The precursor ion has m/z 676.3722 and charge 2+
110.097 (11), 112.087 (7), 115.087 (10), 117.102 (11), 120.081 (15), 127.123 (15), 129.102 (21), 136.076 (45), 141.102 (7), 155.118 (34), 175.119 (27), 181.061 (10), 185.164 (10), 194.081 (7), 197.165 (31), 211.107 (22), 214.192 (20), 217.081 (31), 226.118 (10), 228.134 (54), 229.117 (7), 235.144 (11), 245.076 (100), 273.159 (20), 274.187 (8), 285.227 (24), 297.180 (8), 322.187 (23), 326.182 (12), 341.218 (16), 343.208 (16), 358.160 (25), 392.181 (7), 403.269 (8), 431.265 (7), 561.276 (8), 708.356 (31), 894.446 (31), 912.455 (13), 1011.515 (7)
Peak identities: 175.12 is y(1) +R, 274.19 is y(2) +V, 912.46 is y(8), 1011.52 is y(9) +V, 228.13 is b(2) +VQ, 341.22 is b(3) +L, 894.45 is y(8)-18, 211.11 is b(2)-17, 112.09 is imm. R-17, 120.08 is imm. F
Assignment: VQLVGFGTFEVR
Reliability: 99%
Close rivals: n/a
PTMs: none; Elemental formula: C63H98N16O17; Calculated monoisotopic mass: 1350.7296 Da; Precursor error: +0.2 ppm; Matched intensity: 26%; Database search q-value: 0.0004; Protein match: DNA-binding protein HU (hup, A0A0B6AX60); Species: Priestia megaterium; Stretches of unproven order: V1-Q2, G5-E10

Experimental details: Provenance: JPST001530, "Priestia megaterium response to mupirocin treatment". The sample under study is from Priestia megaterium NBRC 15308 = ATCC 14581. Sample conditions: strain: NBRC 15308 (ATCC 14581). Proteolysis was carried out with trypsin. Instrument: Q Exactive.